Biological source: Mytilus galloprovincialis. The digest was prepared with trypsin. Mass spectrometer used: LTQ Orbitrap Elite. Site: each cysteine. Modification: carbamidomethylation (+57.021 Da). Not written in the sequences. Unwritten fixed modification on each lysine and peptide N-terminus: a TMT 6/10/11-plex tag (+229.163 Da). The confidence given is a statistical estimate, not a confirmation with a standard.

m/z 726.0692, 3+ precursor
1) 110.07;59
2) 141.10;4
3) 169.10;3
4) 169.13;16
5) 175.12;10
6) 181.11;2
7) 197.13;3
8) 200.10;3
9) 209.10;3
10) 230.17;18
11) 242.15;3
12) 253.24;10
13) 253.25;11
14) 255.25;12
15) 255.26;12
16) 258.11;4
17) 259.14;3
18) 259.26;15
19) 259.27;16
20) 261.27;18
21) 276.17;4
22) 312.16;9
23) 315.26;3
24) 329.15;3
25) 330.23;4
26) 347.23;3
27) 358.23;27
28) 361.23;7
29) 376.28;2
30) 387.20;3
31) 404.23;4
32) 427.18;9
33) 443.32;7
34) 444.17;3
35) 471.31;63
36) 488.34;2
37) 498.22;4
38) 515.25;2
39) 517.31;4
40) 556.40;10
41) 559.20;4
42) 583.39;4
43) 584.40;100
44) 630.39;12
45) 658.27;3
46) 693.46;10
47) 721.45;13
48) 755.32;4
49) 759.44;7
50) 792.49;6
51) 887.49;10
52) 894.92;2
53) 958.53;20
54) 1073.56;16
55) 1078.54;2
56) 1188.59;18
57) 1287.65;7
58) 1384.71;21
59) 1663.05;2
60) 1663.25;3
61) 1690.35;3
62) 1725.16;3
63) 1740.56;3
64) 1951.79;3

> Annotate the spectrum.
* 110.07 = imm(H)
* 141.10 = internal AP-CO
* 169.10 = internal AP
* 169.13 = internal PV-CO
* 175.12 = y1
* 181.11 = internal HA-CO
* 197.13 = internal PV
* 200.10 = internal AQ
* 209.10 = internal HA
* 230.17 = cleaved tag
* 242.15 = internal LQ
* 258.11 = internal QE
* 259.14 = y2-NH3
* 276.17 = y2
* 312.16 = internal PVD
* 329.15 = internal AQE
* 330.23 = a1
* 358.23 = b1
* 361.23 = b4^2
* 387.20 = y3-NH3
* 404.23 = y3
* 427.18 = internal PVDD
* 443.32 = a2
* 444.17 = internal DAQE
* 471.31 = b2
* 498.22 = internal PVDDA
* 517.31 = y4
* 556.40 = a3
* 584.40 = b3
* 630.39 = y5
* 693.46 = a4
* 721.45 = b4
* 759.44 = y6
* 792.49 = b5
* 887.49 = y7
* 958.53 = y8
* 1073.56 = y9
* 1188.59 = y10
* 1287.65 = y11
* 1384.71 = y12

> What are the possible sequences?
QLLHAPVDDAQEILQTR (near certain, 99%)